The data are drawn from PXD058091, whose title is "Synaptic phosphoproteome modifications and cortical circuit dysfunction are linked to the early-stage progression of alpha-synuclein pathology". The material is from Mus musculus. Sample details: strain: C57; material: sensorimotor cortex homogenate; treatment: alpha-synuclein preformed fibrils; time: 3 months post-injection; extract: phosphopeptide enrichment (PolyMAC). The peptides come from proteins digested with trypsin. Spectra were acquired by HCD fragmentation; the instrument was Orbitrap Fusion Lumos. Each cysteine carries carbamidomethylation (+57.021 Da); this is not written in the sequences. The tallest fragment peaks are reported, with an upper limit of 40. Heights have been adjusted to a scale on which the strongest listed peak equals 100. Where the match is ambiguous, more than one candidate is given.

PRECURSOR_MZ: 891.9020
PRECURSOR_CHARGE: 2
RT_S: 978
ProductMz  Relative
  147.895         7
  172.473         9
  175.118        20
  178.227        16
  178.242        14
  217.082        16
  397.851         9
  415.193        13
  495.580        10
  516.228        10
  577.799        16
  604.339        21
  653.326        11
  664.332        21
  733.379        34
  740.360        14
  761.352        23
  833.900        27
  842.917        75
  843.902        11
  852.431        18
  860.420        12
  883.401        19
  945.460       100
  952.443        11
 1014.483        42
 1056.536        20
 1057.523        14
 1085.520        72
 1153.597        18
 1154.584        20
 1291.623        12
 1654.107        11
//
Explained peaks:
y8 945.460
p-98^2 842.917
y10-98 1085.520
y9-98 1014.483
y6 733.379
y13-98^2 664.332
y5 604.339
y1 175.118
internal ES 217.082
b9-98 740.360
b5 415.193
b11-98 952.443
Rank 1: GSVNGGKAS[Phospho]PDESQTLR, probability 99%
Mods: phosphorylation on S9; Chemical formula: C68H116N23O31P; Theoretical neutral mass: 1781.7945 Da; Error: -2.8 ppm; Explained intensity: 59%; Bond coverage: 5 of 16; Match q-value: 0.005; Observed mass: 1781.789 Da